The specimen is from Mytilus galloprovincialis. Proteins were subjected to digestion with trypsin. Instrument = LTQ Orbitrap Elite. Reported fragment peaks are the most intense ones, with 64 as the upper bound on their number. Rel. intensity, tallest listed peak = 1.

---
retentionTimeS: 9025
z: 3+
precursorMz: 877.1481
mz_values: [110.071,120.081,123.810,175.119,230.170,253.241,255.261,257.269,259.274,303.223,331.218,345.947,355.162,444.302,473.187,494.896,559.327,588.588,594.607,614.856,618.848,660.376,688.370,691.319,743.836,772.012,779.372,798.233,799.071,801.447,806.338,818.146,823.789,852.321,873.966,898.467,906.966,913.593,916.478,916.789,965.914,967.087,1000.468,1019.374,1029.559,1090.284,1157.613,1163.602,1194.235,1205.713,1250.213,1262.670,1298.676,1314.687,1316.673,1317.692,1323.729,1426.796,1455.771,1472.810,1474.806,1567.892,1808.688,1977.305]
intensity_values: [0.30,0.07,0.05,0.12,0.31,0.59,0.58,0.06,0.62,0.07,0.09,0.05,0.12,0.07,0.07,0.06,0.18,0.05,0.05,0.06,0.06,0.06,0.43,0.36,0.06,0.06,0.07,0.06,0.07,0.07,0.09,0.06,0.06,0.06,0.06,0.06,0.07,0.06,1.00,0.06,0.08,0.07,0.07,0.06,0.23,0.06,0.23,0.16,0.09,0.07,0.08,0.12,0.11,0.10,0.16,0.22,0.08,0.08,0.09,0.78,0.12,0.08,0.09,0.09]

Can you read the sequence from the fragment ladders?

Precursor at m/z 877.1481 and 3+, hence neutral mass 2628.422 Da.

y series, C-terminal residue first, counted from water plus a proton (19.018):
y1 175.119: +156.101 = R
y? 691.319: +516.200 = residues not identified by this step
y? 806.338: +115.019 = D
y? 1163.602: +357.264 = K(+229.16)
y? 1262.670: +99.068 = V
y? 1472.810: +210.140 = tentatively L/I + P, order unknown
End of the y ladder to MH+: 1156.62 = residues not identified by this step

From the N-terminus, the b series, with one proton (1.007) as its origin:
b1 331.218: +330.211 = T with the terminal +229.16
b2 444.302: +113.084 = L/I
b3 559.327: +115.025 = D
b4 688.370: +129.043 = E
b5 801.447: +113.077 = L/I
b6 916.478: +115.031 = D
b7 1029.559: +113.081 = L/I
b8 1157.613: +128.054 = Q

Partial sequence: (tmt)-TLDELDLQ<gap 210.140>VK(tmt)D<gap 516.200>R. Mass does not tell L from I, so L stands for either.

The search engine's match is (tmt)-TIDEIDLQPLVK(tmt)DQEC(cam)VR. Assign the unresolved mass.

210.140: PL, 210.137 by calculation
516.200: QEC(cam)V, 516.200 by calculation
Its calculated mass is 2628.420 Da, and the precursor gives 2628.422.

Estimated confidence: 0.99
Interpreted peaks: 916.478: b6; 1472.810: y10; 688.370: b4; 691.319: y5; 230.170: cleaved tag; 1029.559: b7; 1157.613: b8; 559.327: b3; 1163.602: y7; 1262.670: y8; 175.119: y1; 331.218: b1; 1455.771: y10-NH3; 806.338: y6; 444.302: b2; 801.447: b5; 473.187: internal DEID; 303.223: a1; 660.376: a4; 898.467: b6-H2O